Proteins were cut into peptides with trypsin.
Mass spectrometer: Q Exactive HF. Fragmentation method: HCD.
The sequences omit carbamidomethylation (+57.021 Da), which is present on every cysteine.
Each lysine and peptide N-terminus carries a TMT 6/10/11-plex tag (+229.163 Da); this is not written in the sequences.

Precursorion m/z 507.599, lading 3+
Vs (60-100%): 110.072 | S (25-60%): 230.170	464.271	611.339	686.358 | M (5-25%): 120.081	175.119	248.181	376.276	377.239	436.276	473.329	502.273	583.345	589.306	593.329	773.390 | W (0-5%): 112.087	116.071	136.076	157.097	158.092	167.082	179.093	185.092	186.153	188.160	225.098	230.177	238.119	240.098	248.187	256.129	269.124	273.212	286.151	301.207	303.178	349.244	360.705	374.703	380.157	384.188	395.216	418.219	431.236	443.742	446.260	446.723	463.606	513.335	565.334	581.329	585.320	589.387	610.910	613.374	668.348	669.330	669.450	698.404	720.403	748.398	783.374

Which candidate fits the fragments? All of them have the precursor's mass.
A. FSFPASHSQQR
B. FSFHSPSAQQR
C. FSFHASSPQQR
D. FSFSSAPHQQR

B
A count of matched b and y ions gives 7 for A, 13 for B, 9 for C and 6 for D.

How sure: secure
Ion assignments:
* 110.072 = imm. H
* 464.271 = b2
* 611.339 = b3
* 230.170 = cleaved tag
* 686.358 = y6
* 583.345 = a3
* 589.306 = y5
* 377.239 = b1
* 175.119 = y1
* 120.081 = imm. F
* 773.390 = y7
* 593.329 = b3-H2O
* 436.276 = a2
* 502.273 = y4
* 446.260 = b2-H2O
* 286.151 = y2-NH3
* 157.097 = int SP-CO
* 158.092 = y1-NH3
* 185.092 = int SP
* 349.244 = a1
* 384.188 = int PSAQ
* 720.403 = a4
* 418.219 = b5++
* 225.098 = int HS
* 374.703 = b4++
* 303.178 = y2
* 669.330 = y6-NH3
* 167.082 = int SP-H2O
* 238.119 = int PSA-H2O
* 112.087 = imm. R-NH3
* 431.236 = y3
* 748.398 = b4
* 668.348 = y6-H2O
* 256.129 = int PSA
* 446.723 = y8-H2O++